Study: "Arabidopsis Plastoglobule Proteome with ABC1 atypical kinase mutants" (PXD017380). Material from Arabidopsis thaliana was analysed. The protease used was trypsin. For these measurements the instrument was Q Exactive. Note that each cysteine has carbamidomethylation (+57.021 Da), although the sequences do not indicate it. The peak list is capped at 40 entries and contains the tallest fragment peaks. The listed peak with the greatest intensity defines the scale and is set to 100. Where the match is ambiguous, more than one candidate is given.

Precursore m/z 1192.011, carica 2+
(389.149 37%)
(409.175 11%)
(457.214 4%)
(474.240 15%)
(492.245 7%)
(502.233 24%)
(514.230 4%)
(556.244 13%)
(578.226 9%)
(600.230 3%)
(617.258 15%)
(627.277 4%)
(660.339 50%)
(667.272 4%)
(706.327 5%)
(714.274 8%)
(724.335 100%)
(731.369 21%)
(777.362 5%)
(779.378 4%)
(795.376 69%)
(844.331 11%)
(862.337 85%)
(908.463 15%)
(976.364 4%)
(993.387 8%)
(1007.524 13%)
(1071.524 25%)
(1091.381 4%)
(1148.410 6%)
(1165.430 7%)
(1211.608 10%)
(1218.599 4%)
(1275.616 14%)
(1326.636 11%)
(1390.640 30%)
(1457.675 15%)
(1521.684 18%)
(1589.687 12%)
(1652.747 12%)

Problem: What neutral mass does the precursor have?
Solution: 2382.007 Da; that is (m/z − 1.00728) times 2.

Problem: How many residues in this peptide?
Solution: Number of residues: 20.

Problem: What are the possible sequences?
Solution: [-17.0265]-QYNLDNMMDGFYIAPAFM[+15.9949]DK, near certain

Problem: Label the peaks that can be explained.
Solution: y6 (724.335), b7 (862.337), y7 (795.376), y6-CH4SO (660.339), b3 (389.149), y12 (1390.640), y9 (1071.524), b4 (502.233), y13 (1521.684), y8 (908.463), b5 (617.258), a4 (474.240), y11 (1275.616), y4 (556.244), y9-CH4SO (1007.524), y14 (1652.747), y3 (409.175), y12-CH4SO (1326.636), b7-H2O (844.331), y11-CH4SO (1211.608), b6-NH3 (714.274), b8 (993.387), b10 (1165.430), y4-CH4SO (492.245), b10-NH3 (1148.410), y7-H2O (777.362), y6-H2O (706.327), b9-NH3 (1091.381), y10 (1218.599), b8-NH3 (976.364), y5 (627.277), b5-NH3 (600.230)

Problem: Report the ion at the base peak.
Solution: The ion at m/z 724.335 is y6, corresponding to the last 6 residues (PAFMDK), charge 1+.

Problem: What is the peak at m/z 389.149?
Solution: The peak at m/z 389.149 comes from b3, that is, the first 3 residues (QYN), charge 1+.

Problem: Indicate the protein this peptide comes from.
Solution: Ribulose bisphosphate carboxylase/oxygenase activase, chloroplastic (RCA, P10896), residues 121 to 140 (other genes whose proteins hold it: 1).

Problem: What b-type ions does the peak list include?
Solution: b3, b4, b5, b7, b8 and b10.